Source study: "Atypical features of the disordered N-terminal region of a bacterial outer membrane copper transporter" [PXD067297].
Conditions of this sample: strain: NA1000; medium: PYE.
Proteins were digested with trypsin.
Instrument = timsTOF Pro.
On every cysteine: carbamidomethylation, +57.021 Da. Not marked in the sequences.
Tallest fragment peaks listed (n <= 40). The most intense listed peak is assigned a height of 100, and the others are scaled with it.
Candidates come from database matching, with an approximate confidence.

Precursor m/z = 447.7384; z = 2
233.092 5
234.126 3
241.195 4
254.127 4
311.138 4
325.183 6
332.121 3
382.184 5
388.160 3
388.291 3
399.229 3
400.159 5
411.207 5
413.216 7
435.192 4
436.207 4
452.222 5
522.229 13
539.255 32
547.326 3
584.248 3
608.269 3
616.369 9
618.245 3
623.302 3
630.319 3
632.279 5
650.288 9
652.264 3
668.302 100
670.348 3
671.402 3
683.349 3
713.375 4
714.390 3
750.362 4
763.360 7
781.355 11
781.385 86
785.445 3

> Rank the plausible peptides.
#1 ILESYNR, near certain

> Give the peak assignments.
- y6-18^2, 382.18
- y3-17, 435.19
- y3, 452.22
- y4-17, 522.23
- y4, 539.26
- y5-18, 650.29
- y5, 668.30
- y6-18, 763.36
- y6, 781.39

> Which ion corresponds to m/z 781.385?
It is y6 at m/z 781.385: the last 6 residues (LESYNR), charge 1+.

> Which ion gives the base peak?
You are looking at y5 at m/z 668.302, which corresponds to the last 5 residues (ESYNR), charge 1+.

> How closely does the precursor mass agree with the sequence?
The theoretical value, m/z 447.7376, yields a relative error of +1.7 ppm.

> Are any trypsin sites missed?
No missed sites.